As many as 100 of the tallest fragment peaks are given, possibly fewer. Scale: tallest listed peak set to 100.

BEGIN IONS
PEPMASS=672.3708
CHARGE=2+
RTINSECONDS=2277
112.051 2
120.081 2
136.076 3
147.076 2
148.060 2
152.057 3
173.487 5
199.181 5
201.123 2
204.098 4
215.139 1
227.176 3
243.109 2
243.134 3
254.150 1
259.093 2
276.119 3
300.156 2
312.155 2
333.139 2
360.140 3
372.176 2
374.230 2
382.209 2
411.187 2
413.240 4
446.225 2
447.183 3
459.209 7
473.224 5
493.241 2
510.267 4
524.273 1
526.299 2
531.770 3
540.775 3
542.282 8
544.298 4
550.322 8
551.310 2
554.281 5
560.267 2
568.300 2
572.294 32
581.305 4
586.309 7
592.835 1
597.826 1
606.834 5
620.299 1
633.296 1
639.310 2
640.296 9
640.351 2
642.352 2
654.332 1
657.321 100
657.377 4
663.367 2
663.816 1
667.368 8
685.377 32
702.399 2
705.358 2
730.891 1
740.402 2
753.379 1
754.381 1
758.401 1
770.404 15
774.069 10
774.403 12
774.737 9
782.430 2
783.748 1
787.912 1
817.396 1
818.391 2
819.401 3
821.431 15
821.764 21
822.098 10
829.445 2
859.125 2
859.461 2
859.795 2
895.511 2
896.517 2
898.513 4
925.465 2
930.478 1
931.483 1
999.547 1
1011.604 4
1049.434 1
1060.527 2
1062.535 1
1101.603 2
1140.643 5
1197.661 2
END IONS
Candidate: IEVGRFPVLEGQ (45%)
Measured neutral mass: 1342.727 Da
Assigned peaks:
* 120.081 = immonium F
* 147.076 = y1
* 204.098 = y2
* 215.139 = a2
* 243.134 = b2
* 333.139 = y3
* 446.225 = y4
* 551.310 = y10(2+)
* 642.352 = y6
* 663.367 = precursor-H2O(2+)
* 702.399 = b6
* 898.513 = b8
* 1011.604 = b9
* 1101.603 = y10
* 1140.643 = b10
* 1197.661 = b11

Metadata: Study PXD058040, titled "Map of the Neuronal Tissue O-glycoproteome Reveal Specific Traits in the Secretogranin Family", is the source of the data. The specimen is from Homo sapiens. Enzyme: trypsin. Note that the data were acquired on Orbitrap Fusion with HCD fragmentation.